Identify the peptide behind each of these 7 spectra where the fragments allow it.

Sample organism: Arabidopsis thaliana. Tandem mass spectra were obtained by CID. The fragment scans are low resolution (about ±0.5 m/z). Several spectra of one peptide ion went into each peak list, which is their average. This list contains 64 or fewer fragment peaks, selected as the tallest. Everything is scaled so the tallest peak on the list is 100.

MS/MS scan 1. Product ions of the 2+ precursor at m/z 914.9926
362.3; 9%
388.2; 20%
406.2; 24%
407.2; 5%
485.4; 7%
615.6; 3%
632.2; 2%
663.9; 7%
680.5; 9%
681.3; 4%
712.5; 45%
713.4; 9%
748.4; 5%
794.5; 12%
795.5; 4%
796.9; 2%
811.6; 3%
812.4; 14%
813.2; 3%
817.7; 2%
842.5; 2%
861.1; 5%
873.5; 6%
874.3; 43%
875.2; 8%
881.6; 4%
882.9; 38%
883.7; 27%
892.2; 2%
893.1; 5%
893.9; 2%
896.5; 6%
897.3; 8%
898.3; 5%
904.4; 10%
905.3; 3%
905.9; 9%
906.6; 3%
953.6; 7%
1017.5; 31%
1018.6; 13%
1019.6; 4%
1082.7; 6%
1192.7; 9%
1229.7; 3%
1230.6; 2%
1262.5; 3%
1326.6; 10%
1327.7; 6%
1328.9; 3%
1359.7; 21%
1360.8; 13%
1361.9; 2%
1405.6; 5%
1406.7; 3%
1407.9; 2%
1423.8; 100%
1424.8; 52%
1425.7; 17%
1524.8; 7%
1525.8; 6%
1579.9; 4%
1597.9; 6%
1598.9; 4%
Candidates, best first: {"[+304.2054]-TPPPDLPSM[+15.9949]LLDGR": 0.90}
Stretches of unproven order: P4-D5, P7-D12, G13-R14
Assigned peaks:
- 406.2: b1
- 407.2: b1 M+1
- 485.4: b2-H2O
- 663.9: y12(2+)
- 712.5: y13(2+)
- 794.5: b5-H2O
- 795.5: b5-H2O M+1
- 812.4: b5
- 813.2: b5 M+1
- 904.4: y8
- 905.3: y8 M+1
- 905.9: p-H2O(2+)
- 1017.5: y9
- 1018.6: y9 M+1
- 1229.7: y11
- 1230.6: y11 M+1
- 1326.6: y12
- 1327.7: y12 M+1
- 1405.6: y13-H2O
- 1423.8: y13
- 1424.8: y13 M+1
- 1579.9: b12-H2O
- 1597.9: b12
- 1598.9: b12 M+1

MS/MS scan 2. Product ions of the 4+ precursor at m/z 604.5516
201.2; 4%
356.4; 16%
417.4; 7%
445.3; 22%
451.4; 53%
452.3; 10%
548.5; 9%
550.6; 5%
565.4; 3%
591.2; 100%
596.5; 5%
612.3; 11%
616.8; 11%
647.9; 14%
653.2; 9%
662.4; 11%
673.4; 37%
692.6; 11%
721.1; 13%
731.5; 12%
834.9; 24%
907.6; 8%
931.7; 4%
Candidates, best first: {"[+304.2054]-LDESTGYIDYDQMEK[+304.2054]": 0.90}
Stretches of unproven order: L1-E3, S4-G6, D9-Q12, M13-E14
Assigned peaks:
- 356.4: y3(2+)
- 451.4: y1
- 452.3: y1 M+1
- 616.8: y7(2+)
- 662.4: b3
- 673.4: y8(2+)
- 731.5: b10(2+) or b4-H2O
- 907.6: b6

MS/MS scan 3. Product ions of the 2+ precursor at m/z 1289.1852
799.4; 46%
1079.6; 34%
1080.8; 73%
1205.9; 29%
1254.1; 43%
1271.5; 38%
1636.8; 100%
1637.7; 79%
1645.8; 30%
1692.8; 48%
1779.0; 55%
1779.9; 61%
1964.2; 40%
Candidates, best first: {"[+304.2054]-LPANVAAGMEELYWNYK[+304.2054]": 0.90}
Stretches of unproven order: P2-V5, G8-N15, Y16-K17
Assigned peaks:
- 799.4: b5
- 1080.8: y16(2+)
- 1636.8: y10
- 1637.7: y10 M+1
- 1645.8: b13-H2O
- 1779.0: y12
- 1779.9: y12 M+1
- 1964.2: b15

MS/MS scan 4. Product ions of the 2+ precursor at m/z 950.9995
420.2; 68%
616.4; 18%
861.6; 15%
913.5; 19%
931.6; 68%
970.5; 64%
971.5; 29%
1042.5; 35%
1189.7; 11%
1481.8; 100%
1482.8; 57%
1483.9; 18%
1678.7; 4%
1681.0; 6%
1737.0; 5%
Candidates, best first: {"[+304.2054]-DTIILAGAEYGSGSSR": 0.60, "anything else": 0.40}
Assigned peaks:
- 420.2: b1
- 616.4: b3-H2O
- 913.5: y9
- 931.6: b6
- 970.5: y10
- 971.5: y10 M+1
- 1481.8: y15
- 1482.8: y15 M+1

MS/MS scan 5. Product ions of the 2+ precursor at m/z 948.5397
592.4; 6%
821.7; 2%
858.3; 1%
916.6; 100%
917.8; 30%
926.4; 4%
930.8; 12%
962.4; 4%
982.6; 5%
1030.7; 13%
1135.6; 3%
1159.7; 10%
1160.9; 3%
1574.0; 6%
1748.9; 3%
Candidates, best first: {"[+304.2054]-STVC[+57.0215]DIPPTGLK[+304.2054]": 0.60, "anything else": 0.40}
Assigned peaks:
- 592.4: b3
- 916.6: y6
- 917.8: y6 M+1
- 962.4: b6-H2O

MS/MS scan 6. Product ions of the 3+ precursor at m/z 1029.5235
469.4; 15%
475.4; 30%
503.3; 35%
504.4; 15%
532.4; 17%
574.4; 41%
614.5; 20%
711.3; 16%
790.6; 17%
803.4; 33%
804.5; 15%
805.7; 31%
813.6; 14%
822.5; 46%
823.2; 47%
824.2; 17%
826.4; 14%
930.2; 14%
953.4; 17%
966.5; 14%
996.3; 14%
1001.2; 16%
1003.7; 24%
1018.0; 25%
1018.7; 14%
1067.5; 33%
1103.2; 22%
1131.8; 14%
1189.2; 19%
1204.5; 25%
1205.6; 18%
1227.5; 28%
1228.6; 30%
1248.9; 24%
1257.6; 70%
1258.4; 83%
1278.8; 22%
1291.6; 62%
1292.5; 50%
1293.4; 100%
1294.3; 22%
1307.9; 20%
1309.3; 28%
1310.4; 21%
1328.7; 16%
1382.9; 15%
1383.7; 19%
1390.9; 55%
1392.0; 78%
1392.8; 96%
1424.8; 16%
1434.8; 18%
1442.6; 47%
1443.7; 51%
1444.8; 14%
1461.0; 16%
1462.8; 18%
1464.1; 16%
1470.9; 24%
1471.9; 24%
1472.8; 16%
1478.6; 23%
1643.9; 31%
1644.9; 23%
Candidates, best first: {"[+304.2054]-NLTGIYNFTN[+0.9840]PGVVSHNEILEMYR": 0.60, "[+304.2054]-NLTGIYNFTNPGVVSHN[+0.9840]EILEMYR": 0.25, "[+304.2054]-NLTGIYN[+0.9840]FTNPGVVSHNEILEMYR": 0.15}
Same sequence; the site is what is uncertain.
Assigned peaks (first sequence):
- 532.4: b2
- 711.3: y5
- 790.6: b12-H2O(2+)
- 803.4: b5
- 804.5: b5 M+1
- 822.5: y14(2+)
- 953.4: y7
- 966.5: b6
- 1067.5: y8
- 1204.5: y9
- 1205.6: y9 M+1
- 1227.5: y21(2+) or b8
- 1291.6: y10
- 1292.5: y10 M+1
- 1328.7: b9
- 1443.7: b10
- 1444.8: b10 M+1
- 1643.9: y14
- 1644.9: y14 M+1

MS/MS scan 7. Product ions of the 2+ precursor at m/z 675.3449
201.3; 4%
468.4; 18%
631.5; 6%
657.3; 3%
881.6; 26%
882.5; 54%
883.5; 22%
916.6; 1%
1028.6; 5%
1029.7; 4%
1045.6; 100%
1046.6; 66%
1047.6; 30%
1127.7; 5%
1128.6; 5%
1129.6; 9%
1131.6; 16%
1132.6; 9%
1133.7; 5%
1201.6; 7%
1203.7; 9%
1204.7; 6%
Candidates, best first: {"[+304.2054]-YGNIEYMR": 0.90}
Stretches of unproven order: G2-E5, Y6-R8
Assigned peaks:
- 468.4: b1
- 881.6: b5
- 882.5: y7
- 883.5: y7 M+1